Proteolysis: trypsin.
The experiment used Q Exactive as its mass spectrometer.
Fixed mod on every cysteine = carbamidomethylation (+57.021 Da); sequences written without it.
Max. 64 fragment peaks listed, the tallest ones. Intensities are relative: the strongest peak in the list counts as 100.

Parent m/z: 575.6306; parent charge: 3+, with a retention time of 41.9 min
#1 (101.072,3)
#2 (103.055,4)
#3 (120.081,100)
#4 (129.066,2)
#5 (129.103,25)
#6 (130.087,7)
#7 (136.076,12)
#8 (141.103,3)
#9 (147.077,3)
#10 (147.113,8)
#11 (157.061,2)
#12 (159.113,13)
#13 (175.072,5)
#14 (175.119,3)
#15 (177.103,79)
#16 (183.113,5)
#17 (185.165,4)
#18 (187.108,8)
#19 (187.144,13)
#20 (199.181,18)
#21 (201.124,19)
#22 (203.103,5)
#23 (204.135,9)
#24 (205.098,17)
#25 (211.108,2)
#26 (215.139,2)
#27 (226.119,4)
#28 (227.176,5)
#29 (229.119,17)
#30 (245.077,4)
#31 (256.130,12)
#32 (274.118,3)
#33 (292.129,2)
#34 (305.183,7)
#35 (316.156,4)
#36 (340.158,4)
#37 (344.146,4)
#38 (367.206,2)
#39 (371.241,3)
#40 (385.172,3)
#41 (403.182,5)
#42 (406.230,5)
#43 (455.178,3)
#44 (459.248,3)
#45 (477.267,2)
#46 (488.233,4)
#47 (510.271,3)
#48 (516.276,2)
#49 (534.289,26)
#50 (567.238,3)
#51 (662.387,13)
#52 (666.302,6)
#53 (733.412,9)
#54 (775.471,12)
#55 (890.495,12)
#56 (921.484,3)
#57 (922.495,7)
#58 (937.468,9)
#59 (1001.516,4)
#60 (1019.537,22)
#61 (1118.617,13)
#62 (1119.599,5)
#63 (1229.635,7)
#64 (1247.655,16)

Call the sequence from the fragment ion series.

With a charge of 3+, the precursor at m/z 575.6306 amounts to 1723.870 Da as a neutral molecule.

y ladder (C-terminus first), start = water + proton (19.018):
y1 147.113: +128.095 = K
y2 204.135: +57.022 = G
y3 305.183: +101.048 = T
y4 406.230: +101.047 = T
y5 477.267: +71.037 = A
y6 534.289: +57.022 = G
y7 662.387: +128.098 = K
y8 775.471: +113.084 = L/I
y9 890.495: +115.024 = D
y10 1019.537: +129.042 = E
y11 1118.617: +99.080 = V
y12 1247.655: +129.038 = E
Delta (MH+ - last y): 477.22 = a gap, not read here

The b series is read from the N-terminus and starts from a proton (1.007):
b2 205.098: +204.091 = a mass that would fit F + G
b3 292.129: +87.031 = S

From b 292.129, y 1247.655 and the neutral mass: 186.10 = a mass that would fit S + V

So far the sequence reads (204.091 Da)S(186.10 Da)EVEDLKGATTGK, with masses in place of the unread parts. Any L could be I.

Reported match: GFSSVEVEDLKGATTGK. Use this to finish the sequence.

Gap 204.091 -> GF (204.090)
Gap 186.10 -> SV (186.100)
Calculated mass 1723.863 Da; observed 1723.870 Da.

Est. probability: 99%
Matched peaks:
  101.072 int(GA-CO)
  120.081 imm. F
  129.066 int(GA)
  129.103 y(1)-H2O
  130.087 y(1)-NH3
  147.077 int(SS-CO)
  147.113 y(1)
  157.061 int(SS-H2O)
  175.072 int(SS)
  177.103 a(2)
  187.108 y(2)-NH3
  201.124 int(VE-CO)
  203.103 int(TT)
  204.135 y(2)
  205.098 b(2)
  211.108 int(VE-H2O)
  229.119 int(VE)
  245.077 int(ED)
  274.118 b(3)-H2O
  292.129 b(3)
  305.183 y(3)
  344.146 int(VED)
  403.182 int(SSVE)
  406.230 y(4)
  477.267 y(5)
  510.271 y(10)(2+)
  516.276 y(6)-H2O
  534.289 y(6)
  662.387 y(7)
  775.471 y(8)
  890.495 y(9)
  1001.516 y(10)-H2O
  1019.537 y(10)
  1118.617 y(11)
  1229.635 y(12)-H2O
  1247.655 y(12)